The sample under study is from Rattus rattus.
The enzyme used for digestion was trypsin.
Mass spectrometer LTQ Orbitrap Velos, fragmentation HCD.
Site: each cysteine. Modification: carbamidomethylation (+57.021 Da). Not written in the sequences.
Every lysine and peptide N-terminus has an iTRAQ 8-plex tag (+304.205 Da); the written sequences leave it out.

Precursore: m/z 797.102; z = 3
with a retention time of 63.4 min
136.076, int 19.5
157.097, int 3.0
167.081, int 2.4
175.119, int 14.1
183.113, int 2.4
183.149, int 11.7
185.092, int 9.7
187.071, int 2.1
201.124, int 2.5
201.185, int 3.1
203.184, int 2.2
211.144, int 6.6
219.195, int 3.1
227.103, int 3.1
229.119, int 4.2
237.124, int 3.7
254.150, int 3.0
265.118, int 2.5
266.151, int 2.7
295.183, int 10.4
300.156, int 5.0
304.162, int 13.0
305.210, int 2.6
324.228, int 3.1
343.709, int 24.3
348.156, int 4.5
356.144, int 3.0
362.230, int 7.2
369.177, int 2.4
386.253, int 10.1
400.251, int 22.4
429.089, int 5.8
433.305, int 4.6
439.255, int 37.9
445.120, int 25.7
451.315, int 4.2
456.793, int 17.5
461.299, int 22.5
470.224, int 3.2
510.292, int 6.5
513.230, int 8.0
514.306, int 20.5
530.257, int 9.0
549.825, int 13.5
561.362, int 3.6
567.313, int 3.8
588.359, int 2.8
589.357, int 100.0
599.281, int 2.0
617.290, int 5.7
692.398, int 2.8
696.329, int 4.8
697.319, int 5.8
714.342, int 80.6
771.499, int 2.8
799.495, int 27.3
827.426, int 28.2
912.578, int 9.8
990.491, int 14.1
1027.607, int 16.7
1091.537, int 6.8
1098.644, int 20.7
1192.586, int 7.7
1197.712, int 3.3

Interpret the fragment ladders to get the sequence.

The 3+ precursor ion, m/z 797.102, has neutral mass 2388.284 Da.

y series, read from the C-terminus, starting from water plus a proton (19.018):
y1 175.119: +156.101 = R
y2 304.162: +129.043 = E
y4 530.257: +226.095 = a gap that could be E + P
y5 617.290: +87.033 = S
y6 714.342: +97.052 = P
y7 827.426: +113.084 = L/I
y8 990.491: +163.065 = Y
y9 1091.537: +101.046 = T
y10 1192.586: +101.049 = T
Beyond the last y ion, up to the whole peptide (MH+): 1196.71 = an open gap

b ladder, starting at 1.007 for a proton, read from the N-terminus:
b1 362.230: +361.223 = G with the terminal +304.21
b2 461.299: +99.069 = V
b3 589.357: +128.058 = Q
b5 799.495: +210.138 = a gap that could be L/I + P
b6 912.578: +113.083 = L/I
b7 1027.607: +115.029 = D
b8 1098.644: +71.037 = A
b9 1197.712: +99.068 = V

What the steps support is GVQ(210.138 Da)LDAVTTYLPS(226.095 Da)ER; they leave the rest open. Read L as L or I.

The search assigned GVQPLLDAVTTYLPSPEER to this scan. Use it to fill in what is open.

Gap 210.138 -> PL (210.137)
Gap 226.095 -> PE (226.095)
Its calculated mass is 2388.284 Da, and the precursor gives 2388.284.

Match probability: 0.99
Fragment ions: 136.076 imm(Y), 157.097 internal-PS-CO, 167.081 internal-PS-H2O, 175.119 y1, 183.113 internal-VT-H2O, 183.149 internal-PL-CO, 185.092 internal-PS, 187.071 internal-DA, 201.124 internal-VT, 211.144 internal-PL, 227.103 internal-PE, 229.119 internal-LD, 237.124 internal-TY-CO, 265.118 internal-TY, 300.156 internal-LDA, 304.162 y2, 305.210 cleaved tag, 324.228 internal-PLL, 356.144 internal-PEE, 362.230 b1, 433.305 a2, 439.255 internal-PLLD, 461.299 b2, 510.292 internal-PLLDA, 513.230 y4-NH3, 530.257 y4, 561.362 a3, 589.357 b3, 599.281 y5-H2O, 617.290 y5, 696.329 y6-H2O, 697.319 y6-NH3, 714.342 y6, 771.499 a5, 799.495 b5, 827.426 y7, 912.578 b6, 990.491 y8, 1027.607 b7, 1091.537 y9, 1098.644 b8, 1192.586 y10, 1197.712 b9